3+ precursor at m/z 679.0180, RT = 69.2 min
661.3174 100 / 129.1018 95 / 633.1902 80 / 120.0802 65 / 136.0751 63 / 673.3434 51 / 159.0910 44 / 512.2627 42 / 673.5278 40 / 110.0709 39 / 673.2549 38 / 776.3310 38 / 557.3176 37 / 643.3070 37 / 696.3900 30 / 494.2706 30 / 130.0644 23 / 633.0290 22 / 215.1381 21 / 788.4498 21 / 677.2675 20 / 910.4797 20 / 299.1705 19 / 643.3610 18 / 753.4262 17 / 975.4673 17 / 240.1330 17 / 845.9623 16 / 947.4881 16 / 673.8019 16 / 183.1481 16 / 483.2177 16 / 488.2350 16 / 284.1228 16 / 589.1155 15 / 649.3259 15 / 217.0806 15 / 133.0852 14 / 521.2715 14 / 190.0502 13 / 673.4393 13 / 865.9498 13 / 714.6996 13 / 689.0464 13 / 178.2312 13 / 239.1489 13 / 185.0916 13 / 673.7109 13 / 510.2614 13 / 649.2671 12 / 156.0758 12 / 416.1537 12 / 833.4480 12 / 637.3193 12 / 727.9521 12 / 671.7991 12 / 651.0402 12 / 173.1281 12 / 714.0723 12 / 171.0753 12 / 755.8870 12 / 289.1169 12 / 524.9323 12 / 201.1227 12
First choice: YDHNFVKAINAIQKSWT
Match probability: 99%
Alternatives: none
Modifications: none
Chemical formula: C94H139N25O26
Precursor error: -0.1 ppm
Intensity explained: 31%
Bond coverage: 10 of 16
Protein's organism: Homo sapiens
Precursor neutral mass: 2034.032 Da
Stretches of unproven order: Y1-H3, K7-A8, K14-T17
Matched peaks:
110.07	imm H
120.08	imm F
136.08	imm Y
159.09	imm W
299.17	internal AIN
416.15	b3
488.24	b8²⁺
521.27	y4
637.32	b11²⁺
649.27	a5
649.33	y5
673.34	precursor-NH3³⁺
677.27	b5
753.43	y13²⁺
776.33	b6
833.45	y7
947.49	y8
975.47	b8

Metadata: The sample was obtained from Homo sapiens. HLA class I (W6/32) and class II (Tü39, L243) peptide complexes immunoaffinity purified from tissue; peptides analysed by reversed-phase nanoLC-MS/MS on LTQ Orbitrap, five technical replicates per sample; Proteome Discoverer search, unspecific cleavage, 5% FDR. The peptides were not produced by a protease digestion step. Acquired on LTQ Orbitrap with HCD.